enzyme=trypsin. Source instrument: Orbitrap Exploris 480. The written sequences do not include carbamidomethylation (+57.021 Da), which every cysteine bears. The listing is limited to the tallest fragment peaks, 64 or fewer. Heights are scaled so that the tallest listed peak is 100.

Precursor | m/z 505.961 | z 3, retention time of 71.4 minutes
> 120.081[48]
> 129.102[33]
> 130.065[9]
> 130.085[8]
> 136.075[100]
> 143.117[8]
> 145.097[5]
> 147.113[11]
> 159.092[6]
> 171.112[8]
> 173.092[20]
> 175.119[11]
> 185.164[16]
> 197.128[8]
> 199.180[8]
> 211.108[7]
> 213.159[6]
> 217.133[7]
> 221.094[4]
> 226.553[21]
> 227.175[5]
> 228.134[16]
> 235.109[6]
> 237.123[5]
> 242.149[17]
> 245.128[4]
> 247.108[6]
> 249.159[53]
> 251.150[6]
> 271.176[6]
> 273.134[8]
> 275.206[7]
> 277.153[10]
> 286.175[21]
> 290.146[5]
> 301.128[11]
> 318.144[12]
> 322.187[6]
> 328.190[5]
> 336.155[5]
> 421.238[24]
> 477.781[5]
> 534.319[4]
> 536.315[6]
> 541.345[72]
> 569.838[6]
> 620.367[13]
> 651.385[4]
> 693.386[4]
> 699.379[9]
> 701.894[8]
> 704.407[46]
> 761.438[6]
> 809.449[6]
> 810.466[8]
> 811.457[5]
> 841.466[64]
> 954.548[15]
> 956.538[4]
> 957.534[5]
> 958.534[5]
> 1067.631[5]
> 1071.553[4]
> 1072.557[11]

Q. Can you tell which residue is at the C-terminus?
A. It is arginine (R).

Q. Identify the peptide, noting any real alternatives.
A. IYTALIHYPVLGR (prob. 0.99)

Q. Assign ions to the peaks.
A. 136.075 = imm Y; 143.117 = int(LG-CO); 145.097 = int(TA-CO); 171.112 = int(LG); 173.092 = int(TA); 175.119 = y1; 185.164 = int(VL-CO); 197.128 = int(PV); 199.180 = int(LI-CO); 213.159 = int(VL); 227.175 = int(LI); 249.159 = a2; 251.150 = int(IH); 271.176 = y5^2; 273.134 = int(HY-CO); 277.153 = b2; 286.175 = int(TAL); 301.128 = int(HY); 318.144 = int(YTA-H2O); 336.155 = int(YTA); 421.238 = y7^2; 477.781 = y8^2; 534.319 = y9^2; 541.345 = y5; 569.838 = y10^2; 620.367 = y11^2; 693.386 = y12-NH3^2; 701.894 = y12^2; 704.407 = y6; 841.466 = y7; 954.548 = y8; 1067.631 = y9